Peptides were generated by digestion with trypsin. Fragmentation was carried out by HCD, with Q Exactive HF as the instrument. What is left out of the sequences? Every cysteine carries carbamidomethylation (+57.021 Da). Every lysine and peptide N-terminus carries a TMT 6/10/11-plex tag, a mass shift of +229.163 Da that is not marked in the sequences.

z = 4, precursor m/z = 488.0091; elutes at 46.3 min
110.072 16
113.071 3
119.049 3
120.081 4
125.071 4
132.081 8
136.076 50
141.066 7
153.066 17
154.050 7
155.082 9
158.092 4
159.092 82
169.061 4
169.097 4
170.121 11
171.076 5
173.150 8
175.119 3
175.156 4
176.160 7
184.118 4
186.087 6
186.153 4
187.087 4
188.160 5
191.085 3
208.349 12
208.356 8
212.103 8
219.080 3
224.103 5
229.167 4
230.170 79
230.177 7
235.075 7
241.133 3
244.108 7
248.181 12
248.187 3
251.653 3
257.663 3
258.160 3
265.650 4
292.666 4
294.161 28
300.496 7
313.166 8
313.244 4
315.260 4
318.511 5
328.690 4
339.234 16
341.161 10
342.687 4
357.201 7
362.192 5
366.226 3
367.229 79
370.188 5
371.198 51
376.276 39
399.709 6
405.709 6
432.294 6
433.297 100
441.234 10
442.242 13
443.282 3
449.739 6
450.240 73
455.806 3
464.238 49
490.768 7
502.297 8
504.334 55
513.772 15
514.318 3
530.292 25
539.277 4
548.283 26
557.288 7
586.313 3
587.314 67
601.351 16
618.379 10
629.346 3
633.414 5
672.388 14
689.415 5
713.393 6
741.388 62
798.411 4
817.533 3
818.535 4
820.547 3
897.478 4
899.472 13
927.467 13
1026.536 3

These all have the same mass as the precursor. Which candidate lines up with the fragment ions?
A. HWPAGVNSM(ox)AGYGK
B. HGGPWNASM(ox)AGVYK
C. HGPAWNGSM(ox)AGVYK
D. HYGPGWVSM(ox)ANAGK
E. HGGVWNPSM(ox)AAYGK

D. How many b and y ions match? 5 for A, 3 for B, 4 for C, 19 for D and 4 for E.

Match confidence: 0.99
Marked peaks:
376.276,y(1)
433.297,y(2)
504.334,y(3)
618.379,y(4)
689.415,y(5)
367.229,b(1)
184.118,b(1) 2+
530.292,b(2)
265.650,b(2) 2+
587.314,b(3)
294.161,b(3) 2+
342.687,b(4) 2+
741.388,b(5)
371.198,b(5) 2+
927.467,b(6)
464.238,b(6) 2+
1026.536,b(7)
513.772,b(7) 2+
557.288,b(8) 2+
601.351,y(4)-NH3
672.388,y(5)-NH3
362.192,b(5)-H2O 2+
548.283,b(8)-H2O 2+
339.234,a(1)
502.297,a(2)
713.393,a(5)
899.472,a(6)
155.082,int. GP
158.092,int. AN-CO
186.087,int. AN
191.085,int. M(ox)A-CO
212.103,int. GPG
219.080,int. M(ox)A
235.075,int. SM(ox)
244.108,int. GW
341.161,int. PGW
110.072,immonium H
136.076,immonium Y
159.092,immonium W
230.170,intact tag